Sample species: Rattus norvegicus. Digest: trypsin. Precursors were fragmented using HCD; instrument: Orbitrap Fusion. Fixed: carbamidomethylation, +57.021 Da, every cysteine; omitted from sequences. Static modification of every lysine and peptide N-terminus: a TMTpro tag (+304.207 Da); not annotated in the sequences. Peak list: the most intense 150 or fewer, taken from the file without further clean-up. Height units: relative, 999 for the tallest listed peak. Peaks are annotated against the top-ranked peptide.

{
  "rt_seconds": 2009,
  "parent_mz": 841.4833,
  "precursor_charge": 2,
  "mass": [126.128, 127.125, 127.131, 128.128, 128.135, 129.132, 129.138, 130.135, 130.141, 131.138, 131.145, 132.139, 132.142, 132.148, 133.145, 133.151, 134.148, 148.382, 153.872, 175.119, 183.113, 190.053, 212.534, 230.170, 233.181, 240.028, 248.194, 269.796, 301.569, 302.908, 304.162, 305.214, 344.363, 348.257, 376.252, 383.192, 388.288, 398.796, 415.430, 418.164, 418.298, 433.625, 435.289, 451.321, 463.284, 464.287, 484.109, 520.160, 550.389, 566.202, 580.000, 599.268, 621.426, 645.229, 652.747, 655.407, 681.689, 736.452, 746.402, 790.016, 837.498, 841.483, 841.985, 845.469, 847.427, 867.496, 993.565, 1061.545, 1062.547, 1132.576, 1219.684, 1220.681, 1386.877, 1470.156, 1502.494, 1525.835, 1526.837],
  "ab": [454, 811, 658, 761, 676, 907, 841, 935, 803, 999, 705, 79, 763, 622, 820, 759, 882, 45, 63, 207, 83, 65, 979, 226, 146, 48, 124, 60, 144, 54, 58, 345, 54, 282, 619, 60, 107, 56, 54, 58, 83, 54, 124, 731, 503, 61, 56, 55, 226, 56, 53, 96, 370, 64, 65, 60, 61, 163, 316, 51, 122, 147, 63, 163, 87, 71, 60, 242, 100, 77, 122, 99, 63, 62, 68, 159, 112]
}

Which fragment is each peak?
y1 +K 451.321; y2 +V 550.389; y3 +A 621.426; y4 +D 736.452; y5 +T 837.498; y9 1219.684; b1 +A 376.252; b2 +S 463.284; b5 +PGE 746.402; b6 +V 845.469; b8 +TD 1061.545; b9 +A 1132.576; a1 348.257; a2 435.289; parent^2 841.483; PGEV internal 383.192; PGEVTD internal 599.268; tag ion 305.214; reporter ion 126.128; reporter ion 127.125; reporter ion 127.131; reporter ion 128.128; reporter ion 128.135; reporter ion 129.132; reporter ion 129.138; reporter ion 130.135; reporter ion 130.141; reporter ion 131.138; reporter ion 131.145; reporter ion 132.139; reporter ion 132.142; reporter ion 132.148; reporter ion 133.145; reporter ion 133.151; reporter ion 134.148; b2+i 464.287; parent^2+i 841.985; b8+i 1062.547; y9+i 1220.681

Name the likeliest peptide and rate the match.
1. ASPGEVTDAVK	99%

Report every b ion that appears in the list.
b1, b2, b5, b6, b8 and b9.